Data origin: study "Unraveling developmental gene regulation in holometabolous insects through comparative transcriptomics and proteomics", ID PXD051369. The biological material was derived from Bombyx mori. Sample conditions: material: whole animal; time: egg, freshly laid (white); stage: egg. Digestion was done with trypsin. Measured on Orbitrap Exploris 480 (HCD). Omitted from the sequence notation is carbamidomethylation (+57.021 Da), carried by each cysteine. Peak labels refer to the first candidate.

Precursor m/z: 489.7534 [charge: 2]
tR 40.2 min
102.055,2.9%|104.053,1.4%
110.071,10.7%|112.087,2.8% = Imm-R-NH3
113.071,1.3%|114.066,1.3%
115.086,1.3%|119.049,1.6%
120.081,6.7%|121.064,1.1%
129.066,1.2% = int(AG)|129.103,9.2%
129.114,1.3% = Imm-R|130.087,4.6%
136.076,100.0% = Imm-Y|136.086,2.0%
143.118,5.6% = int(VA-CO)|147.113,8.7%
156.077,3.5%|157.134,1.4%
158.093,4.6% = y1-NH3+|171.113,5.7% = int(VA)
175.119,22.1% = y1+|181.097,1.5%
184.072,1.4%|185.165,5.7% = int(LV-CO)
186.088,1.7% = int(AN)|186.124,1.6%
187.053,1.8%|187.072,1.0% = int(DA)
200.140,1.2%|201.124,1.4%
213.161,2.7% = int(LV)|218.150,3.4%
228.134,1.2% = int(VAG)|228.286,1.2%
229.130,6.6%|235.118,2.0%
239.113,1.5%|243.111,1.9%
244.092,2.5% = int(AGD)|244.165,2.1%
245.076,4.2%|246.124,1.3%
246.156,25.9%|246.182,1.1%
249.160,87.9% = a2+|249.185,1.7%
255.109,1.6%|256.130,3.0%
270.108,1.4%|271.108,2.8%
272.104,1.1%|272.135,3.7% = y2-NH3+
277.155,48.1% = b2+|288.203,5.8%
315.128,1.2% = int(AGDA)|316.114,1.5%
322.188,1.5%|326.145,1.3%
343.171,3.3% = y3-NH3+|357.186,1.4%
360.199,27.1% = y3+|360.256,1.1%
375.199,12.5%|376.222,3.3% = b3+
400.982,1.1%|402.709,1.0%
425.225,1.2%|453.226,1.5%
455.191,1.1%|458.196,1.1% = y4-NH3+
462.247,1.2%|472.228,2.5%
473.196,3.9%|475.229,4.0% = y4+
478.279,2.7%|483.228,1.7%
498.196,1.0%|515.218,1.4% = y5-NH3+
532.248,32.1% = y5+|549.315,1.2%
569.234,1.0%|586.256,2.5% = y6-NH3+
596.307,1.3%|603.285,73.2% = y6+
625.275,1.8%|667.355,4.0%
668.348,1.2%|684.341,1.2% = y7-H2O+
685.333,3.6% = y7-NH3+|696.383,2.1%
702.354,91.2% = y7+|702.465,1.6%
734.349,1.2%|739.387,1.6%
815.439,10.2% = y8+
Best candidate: YLVAGDANR
Conf.: 0.98
Other possibilities: none found
Formula: C42H67N13O14
Calculated mass: 977.4930 Da
Error: -0.8 ppm
Share of listed intensity explained: 74%
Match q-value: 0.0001
Source protein: Actin-interacting protein 1 (A0A8R2AI39)
Protein positions: 500-508
Organism: Bombyx mori
Measured neutral mass: 977.492 Da